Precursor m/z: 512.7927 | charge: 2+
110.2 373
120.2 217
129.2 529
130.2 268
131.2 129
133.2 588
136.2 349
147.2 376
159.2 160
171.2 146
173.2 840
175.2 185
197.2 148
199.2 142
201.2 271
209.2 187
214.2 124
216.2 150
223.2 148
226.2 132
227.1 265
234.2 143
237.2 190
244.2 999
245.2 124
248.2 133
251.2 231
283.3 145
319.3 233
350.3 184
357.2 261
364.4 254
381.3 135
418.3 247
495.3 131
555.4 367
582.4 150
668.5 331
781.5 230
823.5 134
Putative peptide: DQLIHVATK - very strong, 99%
Elemental formula: C45H77N13O14 | Calculated monoisotopic mass: 1023.5713 Da | Precursor error: -0.4 ppm | Matched intensity: 45% | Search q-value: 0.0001 | Protein match: Presequence protease, mitochondrial (413657, A0A7M7H675) | Location: 979-987 | Organism: Apis mellifera | Measured neutral mass: 1023.571 Da | Residues whose order the peaks leave open: D1-Q2
Annotated peaks: 110.2 immonium H, 129.2 y1-H2O, 147.2 y1, 216.2 a2, 226.2 b2-H2O, 227.1 b2-NH3, 244.2 b2, 248.2 y2, 319.3 y3, 357.2 b3, 418.3 y4, 555.4 y5, 668.5 y6, 781.5 y7

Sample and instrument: Organism of origin: Apis mellifera. Recorded for this sample: material: hemocytes; extract: cell-surface tryptic shaving peptides. Digestion protease: trypsin. Run on Orbitrap Exploris 240, fragmented with HCD. The fragment scans are low resolution (about ±0.5 m/z).